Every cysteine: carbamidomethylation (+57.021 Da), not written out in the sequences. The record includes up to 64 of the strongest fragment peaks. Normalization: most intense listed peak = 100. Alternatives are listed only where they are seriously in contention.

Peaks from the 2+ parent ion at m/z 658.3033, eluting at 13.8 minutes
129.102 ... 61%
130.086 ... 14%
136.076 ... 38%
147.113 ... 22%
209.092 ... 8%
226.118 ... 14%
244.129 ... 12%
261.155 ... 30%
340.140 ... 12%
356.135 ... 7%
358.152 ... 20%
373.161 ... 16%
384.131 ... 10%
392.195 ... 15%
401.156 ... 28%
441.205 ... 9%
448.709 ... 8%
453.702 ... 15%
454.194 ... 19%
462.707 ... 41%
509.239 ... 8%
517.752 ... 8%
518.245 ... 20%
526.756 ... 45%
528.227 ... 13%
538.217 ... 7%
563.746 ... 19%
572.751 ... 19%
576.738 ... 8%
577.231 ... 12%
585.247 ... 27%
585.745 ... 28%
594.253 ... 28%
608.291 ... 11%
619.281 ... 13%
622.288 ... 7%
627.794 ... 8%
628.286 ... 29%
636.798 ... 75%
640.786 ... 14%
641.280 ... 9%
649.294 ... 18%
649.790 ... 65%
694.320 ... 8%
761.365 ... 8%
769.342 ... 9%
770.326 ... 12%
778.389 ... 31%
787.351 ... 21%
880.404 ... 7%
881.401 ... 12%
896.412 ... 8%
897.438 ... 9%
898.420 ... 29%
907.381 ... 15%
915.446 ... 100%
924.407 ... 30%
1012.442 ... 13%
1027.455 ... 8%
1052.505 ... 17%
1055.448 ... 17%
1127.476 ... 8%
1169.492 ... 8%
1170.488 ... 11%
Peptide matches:
#1 [Carbamyl]-GYHHRTEMNK (high, 90%)
Modifications: carbamylation on the N-terminus | Chemical formula: C54H82N20O17S | Theoretical neutral mass: 1314.5888 Da | Precursor mass error: +2.5 ppm | Share of listed intensity explained: 68% | Backbone bonds with an ion: 8 of 9 | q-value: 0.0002 | From protein: 60S ribosomal protein L3 (LOC113506956, A0A7E5WYP5) | Location: 273-282 | Taxon: Trichoplusia ni | Precursor neutral mass: 1314.592 Da
Assignments: y7 = 915.446 | prec-NH3 2+ = 649.790 | y1-H2O = 129.102 | y8 2+ = 526.756 | b7 2+ = 462.707 | imm. Y = 136.076 | y6 = 778.389 | b7 = 924.407 | y2 = 261.155 | y7-NH3 = 898.420 | b3 = 401.156 | b9 2+ M+1 = 585.745 | b9 2+ = 585.247 | y1 = 147.113 | y8-NH3 2+ = 518.245 | b7-NH3 2+ = 454.194 | prec-H2O 2+ = 649.294 | y8 = 1052.505 | b8 = 1055.448 | a3 = 373.161 | b7-NH3 = 907.381 | y3 = 392.195 | b7-H2O 2+ = 453.702 | y1-NH3 = 130.086 | b8 2+ = 528.227 | y2-NH3 = 244.129 | y9 2+ = 608.291 | b9 M+1 = 1170.488 | y7-H2O = 897.438 | y6-NH3 = 761.365 | b9 = 1169.492 | b9-NH3 2+ = 576.738 | a7 = 896.412 | y8-H2O 2+ = 517.752 | a8 = 1027.455 | b5 = 694.320 | y5 = 622.288 | b4 = 538.217

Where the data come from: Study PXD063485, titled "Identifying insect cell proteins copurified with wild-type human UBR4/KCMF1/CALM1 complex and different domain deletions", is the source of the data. The origin of the sample is Trichoplusia ni. The sample: strain: High Five cells; material: purified recombinant human UBR4/KCMF1/CALM1 complex with copurified insect proteins; extract: HisTrap affinity and size-exclusion purification. Protease: trypsin. Which instrument and fragmentation? Orbitrap Exploris 480 and HCD.